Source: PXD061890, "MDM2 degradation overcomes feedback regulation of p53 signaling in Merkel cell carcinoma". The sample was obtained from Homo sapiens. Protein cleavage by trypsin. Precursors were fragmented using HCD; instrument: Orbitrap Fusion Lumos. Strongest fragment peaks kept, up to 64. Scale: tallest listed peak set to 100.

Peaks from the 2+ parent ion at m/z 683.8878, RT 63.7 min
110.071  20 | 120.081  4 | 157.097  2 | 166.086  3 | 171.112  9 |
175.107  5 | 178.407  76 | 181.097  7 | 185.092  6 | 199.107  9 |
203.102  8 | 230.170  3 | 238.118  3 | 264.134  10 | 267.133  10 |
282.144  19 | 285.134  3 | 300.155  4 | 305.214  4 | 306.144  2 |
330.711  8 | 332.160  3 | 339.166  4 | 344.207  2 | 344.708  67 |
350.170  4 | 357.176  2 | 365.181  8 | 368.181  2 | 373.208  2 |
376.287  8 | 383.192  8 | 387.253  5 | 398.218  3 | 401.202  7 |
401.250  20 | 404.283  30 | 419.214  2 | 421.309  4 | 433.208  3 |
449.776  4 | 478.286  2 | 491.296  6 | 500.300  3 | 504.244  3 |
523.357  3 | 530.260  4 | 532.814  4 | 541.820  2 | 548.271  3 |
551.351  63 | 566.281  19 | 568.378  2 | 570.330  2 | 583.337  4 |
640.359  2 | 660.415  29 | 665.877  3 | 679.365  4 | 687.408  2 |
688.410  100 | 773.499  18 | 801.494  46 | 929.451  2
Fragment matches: 166.09 = y1 +F, 267.13 = y2 +T, 368.18 = y3 +T, 566.28 = y5 +PT, 679.37 = y6 +L, 404.28 = b1 +(tmtpro)-V, 551.35 = b2 +F, 688.41 = b3 +H, 801.49 = b4 +L, 401.25 = b4++, 449.78 = b5++ +P, 500.30 = b6++ +T, 350.17 = y3-H2O, 548.27 = y5-H2O, 491.30 = b6-H2O++, 541.82 = b7-H2O++, 376.29 = a1, 523.36 = a2, 660.42 = a3, 773.50 = a4, 171.11 = internal PT-CO, 175.11 = internal TT-CO, 181.10 = internal PT-H2O, 185.09 = internal TT-H2O, 199.11 = internal PT, 203.10 = internal TT, 282.14 = internal PTT-H2O, 285.13 = internal FH, 300.16 = internal PTT, 398.22 = internal FHL, 401.20 = internal PTTT, 110.07 = imm H, 120.08 = imm F, 305.21 = tag ion
Peptide: (tmtpro)-VFHLPTTTF 99%
Modified residues: a TMTpro tag on the N-terminus | Chemical formula: C60[13C]7H100N12[15N]2O16 | Mass error: -0.5 ppm | Backbone bonds with an ion: 8 of 8 | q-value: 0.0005 | Source protein: 2-oxoglutarate dehydrogenase complex component E1 (OGDH, Q02218) | Position in protein: 185-193 | Species: Homo sapiens | Order taken from the database: none